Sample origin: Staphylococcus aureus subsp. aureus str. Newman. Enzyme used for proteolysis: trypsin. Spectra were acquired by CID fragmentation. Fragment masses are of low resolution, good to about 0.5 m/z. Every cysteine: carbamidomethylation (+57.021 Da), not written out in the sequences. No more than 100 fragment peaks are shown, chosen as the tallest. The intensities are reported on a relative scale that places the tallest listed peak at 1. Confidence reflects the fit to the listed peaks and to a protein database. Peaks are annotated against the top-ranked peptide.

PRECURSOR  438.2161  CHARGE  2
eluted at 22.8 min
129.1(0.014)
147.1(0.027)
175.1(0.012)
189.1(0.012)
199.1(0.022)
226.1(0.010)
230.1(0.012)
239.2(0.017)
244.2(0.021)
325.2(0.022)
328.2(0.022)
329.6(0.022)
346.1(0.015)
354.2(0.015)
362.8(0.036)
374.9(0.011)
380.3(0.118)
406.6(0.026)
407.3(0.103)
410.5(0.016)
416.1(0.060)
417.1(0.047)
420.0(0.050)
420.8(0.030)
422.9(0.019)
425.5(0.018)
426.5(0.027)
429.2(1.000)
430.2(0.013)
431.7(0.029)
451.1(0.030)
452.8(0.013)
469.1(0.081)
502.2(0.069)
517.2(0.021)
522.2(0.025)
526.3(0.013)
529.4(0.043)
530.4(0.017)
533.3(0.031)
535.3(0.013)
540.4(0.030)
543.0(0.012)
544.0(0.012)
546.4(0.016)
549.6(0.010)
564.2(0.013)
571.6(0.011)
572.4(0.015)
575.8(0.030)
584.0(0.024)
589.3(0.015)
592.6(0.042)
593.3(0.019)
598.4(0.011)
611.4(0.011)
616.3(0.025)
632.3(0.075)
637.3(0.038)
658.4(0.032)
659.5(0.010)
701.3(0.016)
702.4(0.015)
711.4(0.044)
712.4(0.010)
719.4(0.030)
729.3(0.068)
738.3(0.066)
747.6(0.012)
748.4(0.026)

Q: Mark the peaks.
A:
* 147.1 = y1 +K
* 407.3 = y3 +FL
* 522.2 = y4 +D
* 637.3 = y5 +D
* 738.3 = y6 +T
* 469.1 = b4
* 616.3 = b5 +F
* 729.3 = b6 +L
* 451.1 = b4-H2O
* 429.2 = precursor-H2O++

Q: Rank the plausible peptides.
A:
1. HTDDFLK, 99%

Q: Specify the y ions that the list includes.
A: y1, y3, y4, y5 and y6.

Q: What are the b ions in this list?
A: b4, b5 and b6.

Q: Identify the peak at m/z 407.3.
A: Identity of m/z 407.3: y3 - the last 3 residues (FLK), charge 1+.